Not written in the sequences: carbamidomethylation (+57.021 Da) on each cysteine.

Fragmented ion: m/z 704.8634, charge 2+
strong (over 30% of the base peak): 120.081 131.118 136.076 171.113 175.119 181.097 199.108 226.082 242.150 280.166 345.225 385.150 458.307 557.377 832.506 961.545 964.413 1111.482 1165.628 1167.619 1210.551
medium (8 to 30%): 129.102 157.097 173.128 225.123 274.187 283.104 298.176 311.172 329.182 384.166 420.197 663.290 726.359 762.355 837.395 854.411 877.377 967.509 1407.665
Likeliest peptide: ENGFEQFVLAVR (firm, 99%)
Formula: C64H97N17O19
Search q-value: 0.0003
Observed mass: 1407.712 Da
Order not fixed by the main ion series: E1-N2, G3-F4, Q6-F7
Fragment assignments:
| m/z | ion |
|---|---|
| 120.081 | immonium F |
| 175.119 | y1 |
| 226.082 | b2-H2O |
| 274.187 | y2 |
| 283.104 | b3-H2O |
| 345.225 | y3 |
| 458.307 | y4 |
| 557.377 | y5 |
| 832.506 | y7 |
| 961.545 | y8 |
| 1165.628 | y10 |

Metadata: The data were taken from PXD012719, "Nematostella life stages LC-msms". Biological source: Nematostella vectensis. Proteolytic enzyme: trypsin. Acquisition instrument: Q Exactive. Fragments with a clear isotope pattern were recalculated as singly charged ions.